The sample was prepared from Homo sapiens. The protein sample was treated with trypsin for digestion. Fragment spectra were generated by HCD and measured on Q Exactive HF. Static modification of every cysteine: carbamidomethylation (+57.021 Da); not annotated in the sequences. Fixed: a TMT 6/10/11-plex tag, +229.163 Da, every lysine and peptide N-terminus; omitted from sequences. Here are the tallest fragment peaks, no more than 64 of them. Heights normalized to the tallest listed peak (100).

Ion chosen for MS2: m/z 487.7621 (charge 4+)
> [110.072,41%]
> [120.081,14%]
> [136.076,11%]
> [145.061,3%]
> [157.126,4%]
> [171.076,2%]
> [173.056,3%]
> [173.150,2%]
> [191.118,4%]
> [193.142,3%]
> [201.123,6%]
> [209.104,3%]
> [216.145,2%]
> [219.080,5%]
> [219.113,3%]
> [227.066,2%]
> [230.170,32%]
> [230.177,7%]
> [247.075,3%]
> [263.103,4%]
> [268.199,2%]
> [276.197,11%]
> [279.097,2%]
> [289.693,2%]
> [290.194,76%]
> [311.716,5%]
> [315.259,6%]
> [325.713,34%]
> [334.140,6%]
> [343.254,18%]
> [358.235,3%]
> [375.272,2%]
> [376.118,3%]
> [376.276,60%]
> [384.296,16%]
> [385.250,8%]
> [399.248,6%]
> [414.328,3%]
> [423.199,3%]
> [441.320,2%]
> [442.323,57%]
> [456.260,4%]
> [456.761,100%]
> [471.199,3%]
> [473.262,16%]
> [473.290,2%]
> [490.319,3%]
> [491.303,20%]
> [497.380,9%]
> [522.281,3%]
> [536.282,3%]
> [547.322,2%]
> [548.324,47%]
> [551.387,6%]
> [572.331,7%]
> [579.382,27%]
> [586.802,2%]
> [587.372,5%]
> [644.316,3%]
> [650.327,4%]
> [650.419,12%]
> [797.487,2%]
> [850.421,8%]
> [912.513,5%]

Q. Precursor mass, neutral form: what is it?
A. 1947.019 Da, the result of (m/z minus 1.00728) times 4.

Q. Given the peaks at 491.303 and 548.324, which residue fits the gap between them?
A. A gap of 57.021 fits glycine (G), residue mass 57.021.

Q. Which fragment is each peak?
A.
376.276,y1
491.303,y2
548.324,y3
343.254,b1
442.323,b2
579.382,b3
290.194,b3^2
650.419,b4
325.713,b4^2
797.487,b5
399.248,b5^2
912.513,b6
456.761,b6^2
522.281,b7^2
586.802,b8^2
644.316,b9^2
473.290,y2-H2O
315.259,a1
414.328,a2
551.387,a3
145.061,int GD-CO
173.056,int GD
191.118,int AF-CO
209.104,int HA
219.080,int DM-CO
219.113,int AF
247.075,int DM
263.103,int FD
334.140,int AFD
376.118,int DME
471.199,int HAFD
110.072,immonium H
120.081,immonium F
230.170,intact tag

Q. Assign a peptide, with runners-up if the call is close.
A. IVHAFDMEDLGDK [near certain, 99%]

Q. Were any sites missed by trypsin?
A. Zero.